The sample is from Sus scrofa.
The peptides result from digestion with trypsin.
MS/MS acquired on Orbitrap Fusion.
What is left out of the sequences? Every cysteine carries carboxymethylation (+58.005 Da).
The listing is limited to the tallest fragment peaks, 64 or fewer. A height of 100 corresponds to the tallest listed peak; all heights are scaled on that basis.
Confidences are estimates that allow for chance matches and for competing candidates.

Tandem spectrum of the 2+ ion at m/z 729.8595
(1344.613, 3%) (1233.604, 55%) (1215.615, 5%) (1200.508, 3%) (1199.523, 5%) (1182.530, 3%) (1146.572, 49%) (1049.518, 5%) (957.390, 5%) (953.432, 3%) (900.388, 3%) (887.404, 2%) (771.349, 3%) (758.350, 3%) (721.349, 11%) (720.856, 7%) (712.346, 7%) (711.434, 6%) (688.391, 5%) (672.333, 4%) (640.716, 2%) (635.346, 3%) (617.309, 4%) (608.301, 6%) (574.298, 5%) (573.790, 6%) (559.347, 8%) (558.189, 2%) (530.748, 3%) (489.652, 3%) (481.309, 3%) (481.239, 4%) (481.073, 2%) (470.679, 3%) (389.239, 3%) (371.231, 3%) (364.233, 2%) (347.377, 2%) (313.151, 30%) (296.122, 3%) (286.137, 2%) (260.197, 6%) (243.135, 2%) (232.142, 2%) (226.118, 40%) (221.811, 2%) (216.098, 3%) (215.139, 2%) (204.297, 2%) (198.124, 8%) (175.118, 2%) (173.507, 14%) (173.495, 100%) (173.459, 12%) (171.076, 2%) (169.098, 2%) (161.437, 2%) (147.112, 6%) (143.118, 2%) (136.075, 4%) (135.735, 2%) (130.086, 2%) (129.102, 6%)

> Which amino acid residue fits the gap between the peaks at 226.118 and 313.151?
The spacing of 87.033 matches serine (S), whose residue mass is 87.032.

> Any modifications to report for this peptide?
No reportable modification.

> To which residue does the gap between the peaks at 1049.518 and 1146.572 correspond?
Subtraction gives 97.054, which matches the residue mass of proline (P) (97.053).

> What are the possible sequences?
PQSPCSLEGIEIK
ID confidence: 0.99
Could also be: none in contention

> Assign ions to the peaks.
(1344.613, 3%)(?) (1233.604, 55%)(y11) (1215.615, 5%)(?) (1200.508, 3%)(?) (1199.523, 5%)(b11) (1182.530, 3%)(?) (1146.572, 49%)(y10) (1049.518, 5%)(y9) (957.390, 5%)(b9) (953.432, 3%)(?) (900.388, 3%)(b8) (887.404, 2%)(?) (771.349, 3%)(?) (758.350, 3%)(?) (721.349, 11%)(prec-NH3++) (720.856, 7%)(prec-H2O++) (712.346, 7%)(?) (711.434, 6%)(?) (688.391, 5%)(y6) (672.333, 4%)(y12-H2O++) (640.716, 2%)(?) (635.346, 3%)(?) (617.309, 4%)(y11++) (608.301, 6%)(y11-H2O++) (574.298, 5%)(?) (573.790, 6%)(y10++) (559.347, 8%)(y5) (558.189, 2%)(?) (530.748, 3%)(?) (489.652, 3%)(?) (481.309, 3%)(?) (481.239, 4%)(?) (481.073, 2%)(?) (470.679, 3%)(?) (389.239, 3%)(y3) (371.231, 3%)(y3-H2O) (364.233, 2%)(?) (347.377, 2%)(?) (313.151, 30%)(b3) (296.122, 3%)(b3-NH3) (286.137, 2%)(?) (260.197, 6%)(y2) (243.135, 2%)(int. LE) (232.142, 2%)(?) (226.118, 40%)(b2) (221.811, 2%)(?) (216.098, 3%)(int. QS) (215.139, 2%)(int. LE-CO) (204.297, 2%)(?) (198.124, 8%)(a2) (175.118, 2%)(?) (173.507, 14%)(?) (173.495, 100%)(?) (173.459, 12%)(?) (171.076, 2%)(?) (169.098, 2%)(?) (161.437, 2%)(?) (147.112, 6%)(y1) (143.118, 2%)(?) (136.075, 4%)(?) (135.735, 2%)(?) (130.086, 2%)(y1-NH3) (129.102, 6%)(y1-H2O)